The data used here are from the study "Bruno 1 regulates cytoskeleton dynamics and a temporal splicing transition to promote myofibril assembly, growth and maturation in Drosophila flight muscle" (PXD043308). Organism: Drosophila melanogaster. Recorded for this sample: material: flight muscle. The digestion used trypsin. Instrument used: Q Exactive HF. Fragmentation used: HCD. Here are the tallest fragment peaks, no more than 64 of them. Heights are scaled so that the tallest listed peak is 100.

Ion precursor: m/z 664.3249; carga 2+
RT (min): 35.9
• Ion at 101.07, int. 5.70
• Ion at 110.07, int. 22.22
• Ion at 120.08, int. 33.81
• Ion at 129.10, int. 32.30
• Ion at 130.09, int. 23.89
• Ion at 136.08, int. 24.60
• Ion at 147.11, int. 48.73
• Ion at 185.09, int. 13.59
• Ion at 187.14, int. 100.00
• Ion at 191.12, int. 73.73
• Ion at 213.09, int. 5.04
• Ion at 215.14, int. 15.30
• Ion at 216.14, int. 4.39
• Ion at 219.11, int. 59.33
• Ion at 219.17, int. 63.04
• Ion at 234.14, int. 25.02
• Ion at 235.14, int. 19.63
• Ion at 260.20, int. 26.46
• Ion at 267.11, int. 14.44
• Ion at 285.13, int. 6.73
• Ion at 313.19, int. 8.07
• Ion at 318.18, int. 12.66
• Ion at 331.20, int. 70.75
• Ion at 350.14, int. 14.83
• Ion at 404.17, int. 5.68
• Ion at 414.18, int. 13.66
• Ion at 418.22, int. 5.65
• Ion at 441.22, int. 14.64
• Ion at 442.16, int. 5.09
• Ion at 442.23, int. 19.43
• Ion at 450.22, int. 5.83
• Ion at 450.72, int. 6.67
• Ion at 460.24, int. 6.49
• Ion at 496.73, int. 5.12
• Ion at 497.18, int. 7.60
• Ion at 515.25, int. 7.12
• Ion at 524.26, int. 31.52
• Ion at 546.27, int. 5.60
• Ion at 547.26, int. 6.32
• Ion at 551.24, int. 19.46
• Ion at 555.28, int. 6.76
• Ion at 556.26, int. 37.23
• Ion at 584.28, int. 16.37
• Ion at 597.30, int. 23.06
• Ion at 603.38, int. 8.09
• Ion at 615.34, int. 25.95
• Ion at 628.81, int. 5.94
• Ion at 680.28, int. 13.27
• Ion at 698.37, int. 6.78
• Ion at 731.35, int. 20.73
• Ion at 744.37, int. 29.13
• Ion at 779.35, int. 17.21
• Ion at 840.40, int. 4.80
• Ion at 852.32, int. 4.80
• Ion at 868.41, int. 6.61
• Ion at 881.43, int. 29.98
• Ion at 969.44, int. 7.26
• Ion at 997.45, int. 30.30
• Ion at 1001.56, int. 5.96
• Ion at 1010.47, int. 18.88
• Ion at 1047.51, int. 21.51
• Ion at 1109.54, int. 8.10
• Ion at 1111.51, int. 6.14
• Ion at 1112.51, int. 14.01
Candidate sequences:
1) AFVEHFHEPSK (prob. 99%)
Calculated monoisotopic mass: 1326.6357 Da; Precursor mass error: -0.3 ppm
Fragment matches:
• Ion at 101.07, int. 5.70 "none"
• Ion at 110.07, int. 22.22 "imm H"
• Ion at 120.08, int. 33.81 "imm F"
• Ion at 129.10, int. 32.30 "y1-18"
• Ion at 130.09, int. 23.89 "y1-17"
• Ion at 136.08, int. 24.60 "none"
• Ion at 147.11, int. 48.73 "y1"
• Ion at 185.09, int. 13.59 "int PS"
• Ion at 187.14, int. 100.00 "none"
• Ion at 191.12, int. 73.73 "a2"
• Ion at 213.09, int. 5.04 "none"
• Ion at 215.14, int. 15.30 "none"
• Ion at 216.14, int. 4.39 "y2-18"
• Ion at 219.11, int. 59.33 "b2"
• Ion at 219.17, int. 63.04 "none"
• Ion at 234.14, int. 25.02 "y2"
• Ion at 235.14, int. 19.63 "none"
• Ion at 260.20, int. 26.46 "none"
• Ion at 267.11, int. 14.44 "int EH"
• Ion at 285.13, int. 6.73 "int HF"
• Ion at 313.19, int. 8.07 "y3-18"
• Ion at 318.18, int. 12.66 "b3"
• Ion at 331.20, int. 70.75 "y3"
• Ion at 350.14, int. 14.83 "none"
• Ion at 404.17, int. 5.68 "none"
• Ion at 414.18, int. 13.66 "int EHF"
• Ion at 418.22, int. 5.65 "none"
• Ion at 441.22, int. 14.64 "y7(2+)"
• Ion at 442.16, int. 5.09 "none"
• Ion at 442.23, int. 19.43 "y4-18"
• Ion at 450.22, int. 5.83 "none"
• Ion at 450.72, int. 6.67 "none"
• Ion at 460.24, int. 6.49 "y4"
• Ion at 496.73, int. 5.12 "y8-18(2+)"
• Ion at 497.18, int. 7.60 "none"
• Ion at 515.25, int. 7.12 "none"
• Ion at 524.26, int. 31.52 "none"
• Ion at 546.27, int. 5.60 "y9-18(2+)"
• Ion at 547.26, int. 6.32 "none"
• Ion at 551.24, int. 19.46 "int EHFH"
• Ion at 555.28, int. 6.76 "y9(2+)"
• Ion at 556.26, int. 37.23 "none"
• Ion at 584.28, int. 16.37 "b5"
• Ion at 597.30, int. 23.06 "y5"
• Ion at 603.38, int. 8.09 "none"
• Ion at 615.34, int. 25.95 "none"
• Ion at 628.81, int. 5.94 "y10(2+)"
• Ion at 680.28, int. 13.27 "none"
• Ion at 698.37, int. 6.78 "none"
• Ion at 731.35, int. 20.73 "b6"
• Ion at 744.37, int. 29.13 "y6"
• Ion at 779.35, int. 17.21 "none"
• Ion at 840.40, int. 4.80 "none"
• Ion at 852.32, int. 4.80 "none"
• Ion at 868.41, int. 6.61 "b7"
• Ion at 881.43, int. 29.98 "y7"
• Ion at 969.44, int. 7.26 "none"
• Ion at 997.45, int. 30.30 "b8"
• Ion at 1001.56, int. 5.96 "none"
• Ion at 1010.47, int. 18.88 "y8"
• Ion at 1047.51, int. 21.51 "none"
• Ion at 1109.54, int. 8.10 "y9"
• Ion at 1111.51, int. 6.14 "none"
• Ion at 1112.51, int. 14.01 "none"